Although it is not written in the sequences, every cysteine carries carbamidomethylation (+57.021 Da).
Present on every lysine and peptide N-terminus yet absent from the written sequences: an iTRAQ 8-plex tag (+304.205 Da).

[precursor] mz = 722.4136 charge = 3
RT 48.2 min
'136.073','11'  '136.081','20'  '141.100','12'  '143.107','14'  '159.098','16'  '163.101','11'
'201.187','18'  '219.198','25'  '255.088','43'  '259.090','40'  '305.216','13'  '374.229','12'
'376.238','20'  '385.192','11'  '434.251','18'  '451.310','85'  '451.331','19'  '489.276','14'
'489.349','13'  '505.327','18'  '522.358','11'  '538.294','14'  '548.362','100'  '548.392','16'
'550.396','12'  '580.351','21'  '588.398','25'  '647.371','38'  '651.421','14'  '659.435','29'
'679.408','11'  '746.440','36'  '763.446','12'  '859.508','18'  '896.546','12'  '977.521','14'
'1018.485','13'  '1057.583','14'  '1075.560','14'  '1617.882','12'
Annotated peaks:
451.310: y1 +K
548.362: y2 +P
647.371: b4
746.440: b5 +V
859.508: b6 +I
1617.882: b13
1057.583: b8-H2O
Proposed peptide: AAAEVIDTMALNIPK (strong)
Mods: only the fixed ones | Monoisotopic mass: 2164.2387 Da | Matched intensity: 35% | Cleavages seen: 5 of 14 | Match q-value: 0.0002 | Organism: Arachis hypogaea | Precursor neutral mass: 2164.219 Da | Residues the ladder does not order: A1-E4, D7-I13

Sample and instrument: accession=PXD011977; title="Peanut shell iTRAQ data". In terms of species, the sample is from Arachis hypogaea. Sample conditions: run type: fraction series; material: shell; extract: high-pH reversed-phase peptide fraction; itraq channels: mixed treatment conditions. Enzyme: trypsin. The experiment used TripleTOF 5600 as its mass spectrometer.